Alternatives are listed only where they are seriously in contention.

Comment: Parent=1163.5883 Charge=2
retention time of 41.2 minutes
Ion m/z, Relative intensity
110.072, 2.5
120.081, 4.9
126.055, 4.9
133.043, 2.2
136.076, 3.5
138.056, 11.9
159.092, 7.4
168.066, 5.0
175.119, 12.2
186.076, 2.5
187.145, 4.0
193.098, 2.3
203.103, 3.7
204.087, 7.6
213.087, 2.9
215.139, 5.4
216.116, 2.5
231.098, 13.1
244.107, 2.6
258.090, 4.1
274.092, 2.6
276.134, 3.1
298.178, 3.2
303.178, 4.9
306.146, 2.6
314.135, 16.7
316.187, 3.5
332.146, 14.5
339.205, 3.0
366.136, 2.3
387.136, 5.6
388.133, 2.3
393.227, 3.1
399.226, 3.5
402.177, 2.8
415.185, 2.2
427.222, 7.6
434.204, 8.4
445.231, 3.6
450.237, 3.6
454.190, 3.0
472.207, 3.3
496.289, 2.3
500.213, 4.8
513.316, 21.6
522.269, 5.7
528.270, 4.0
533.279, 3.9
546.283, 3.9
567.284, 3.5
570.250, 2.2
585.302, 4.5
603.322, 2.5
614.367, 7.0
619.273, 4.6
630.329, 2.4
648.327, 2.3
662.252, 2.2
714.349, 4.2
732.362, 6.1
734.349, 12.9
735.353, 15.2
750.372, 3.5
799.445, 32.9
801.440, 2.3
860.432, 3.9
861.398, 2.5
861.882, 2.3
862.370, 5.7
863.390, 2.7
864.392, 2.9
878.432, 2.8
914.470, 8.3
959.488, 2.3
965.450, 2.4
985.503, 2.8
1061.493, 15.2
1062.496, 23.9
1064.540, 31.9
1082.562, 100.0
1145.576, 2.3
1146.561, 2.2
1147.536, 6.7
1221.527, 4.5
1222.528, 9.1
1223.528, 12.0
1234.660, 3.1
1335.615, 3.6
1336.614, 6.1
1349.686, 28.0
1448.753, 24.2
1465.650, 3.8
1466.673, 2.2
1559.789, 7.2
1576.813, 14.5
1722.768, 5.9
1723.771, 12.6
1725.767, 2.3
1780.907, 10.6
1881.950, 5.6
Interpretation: TETITGFQVDAVPAN(-nh3)GQTPIQR
Estimated probability: 70%
Not ruled out: nothing close
Annotated peaks:
- Imm-F, 120.08
- y1, 175.12
- internal TI-CO, 187.15
- a2, 203.10
- b2-H2O, 213.09
- internal TI, 215.14
- b2, 231.10
- internal FQ, 276.13
- internal TIT-H2O, 298.18
- y2, 303.18
- internal TGF, 306.15
- b3-H2O, 314.14
- internal TIT, 316.19
- b3, 332.15
- internal PIQ, 339.21
- b4-H2O, 427.22
- internal TGFQ, 434.20
- b4, 445.23
- y4-NH3, 496.29
- y4, 513.32
- b5-H2O, 528.27
- b5, 546.28
- y5, 614.37
- b7-H2O, 732.36
- b7, 750.37
- y7, 799.45
- b8-NH3, 861.40
- b8, 878.43
- b9-H2O, 959.49
- y12, 1234.66
- y13, 1349.69
- y14, 1448.75
- y15-NH3, 1559.79
- y15, 1576.81
- y17, 1780.91
- y18, 1881.95

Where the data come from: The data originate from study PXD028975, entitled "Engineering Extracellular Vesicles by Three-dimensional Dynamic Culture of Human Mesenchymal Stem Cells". The origin of the sample is Homo sapiens. Sample details: strain: primary bone marrow mesenchymal stem cells; material: extracellular vesicles from conditioned medium; treatment: 3D dynamic aggregate culture; medium: alpha-MEM with 10% EV-depleted fetal bovine serum; extract: PEG precipitation, S-trap digest, high pH reversed-phase fractionation. The sample was digested using trypsin. MS instrument: Q Exactive HF.